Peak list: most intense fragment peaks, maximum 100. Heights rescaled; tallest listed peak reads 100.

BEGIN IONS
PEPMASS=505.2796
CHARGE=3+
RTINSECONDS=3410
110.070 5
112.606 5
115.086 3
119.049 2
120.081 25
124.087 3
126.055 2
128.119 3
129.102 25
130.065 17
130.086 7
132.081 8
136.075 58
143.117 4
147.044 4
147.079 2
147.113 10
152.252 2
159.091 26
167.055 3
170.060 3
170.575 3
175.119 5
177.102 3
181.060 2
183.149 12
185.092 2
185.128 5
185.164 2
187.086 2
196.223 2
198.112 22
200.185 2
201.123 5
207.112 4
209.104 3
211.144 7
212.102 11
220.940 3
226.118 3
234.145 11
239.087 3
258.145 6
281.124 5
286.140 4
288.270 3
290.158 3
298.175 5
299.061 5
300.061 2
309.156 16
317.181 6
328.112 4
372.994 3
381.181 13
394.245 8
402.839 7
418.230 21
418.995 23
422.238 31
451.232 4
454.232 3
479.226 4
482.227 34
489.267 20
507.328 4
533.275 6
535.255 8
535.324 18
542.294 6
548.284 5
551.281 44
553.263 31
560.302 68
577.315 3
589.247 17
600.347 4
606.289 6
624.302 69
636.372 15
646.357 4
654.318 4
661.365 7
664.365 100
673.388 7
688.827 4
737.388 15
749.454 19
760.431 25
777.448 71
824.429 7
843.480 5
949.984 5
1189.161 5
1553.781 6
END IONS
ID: LPPNIEIIAATM[Oxidation]SK, very high, 99%
PTMs: oxidation on M12; Chemical formula: C67H116N16O21S; Calculated mass: 1512.8222 Da; Mass error: -3.4 ppm; Explained intensity: 63%; Backbone bonds with an ion: 11 of 13; Protein's organism: Schistosoma mansoni; Precursor neutral mass: 1512.817 Da; Residues the ladder does not order: L1-P2, P3-N4
Matched peaks: 147.113 = y1, 234.145 = y2, 381.181 = y3, 482.227 = y4, 553.263 = y5, 624.302 = y6, 737.388 = y7, 211.144 = b2, 422.238 = b4, 535.324 = b5, 664.365 = b6, 777.448 = b7, 129.102 = y1-H2O, 130.086 = y1-NH3, 317.181 = y3-CH4SO, 418.230 = y4-CH4SO, 489.267 = y5-CH4SO, 535.255 = y5-H2O, 560.302 = y6-CH4SO, 606.289 = y6-H2O, 673.388 = y7-CH4SO, 646.357 = b6-H2O, 183.149 = a2, 394.245 = a4, 507.328 = a5, 636.372 = a6, 749.454 = a7, 185.128 = internal-IA, 212.102 = internal-PN, 309.156 = internal-PPN, 454.232 = internal-PNIE, 551.281 = internal-PPNIE

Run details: Source organism: Schistosoma mansoni. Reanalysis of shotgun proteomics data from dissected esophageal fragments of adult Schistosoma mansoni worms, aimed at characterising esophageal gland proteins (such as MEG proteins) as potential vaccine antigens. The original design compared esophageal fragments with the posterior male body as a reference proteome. Conditions of this sample: material: esophageal fragment of adult worm; time: adult, 45 days after mouse infection. Cleavage enzyme: trypsin. The experiment used Q Exactive HF as its mass spectrometer.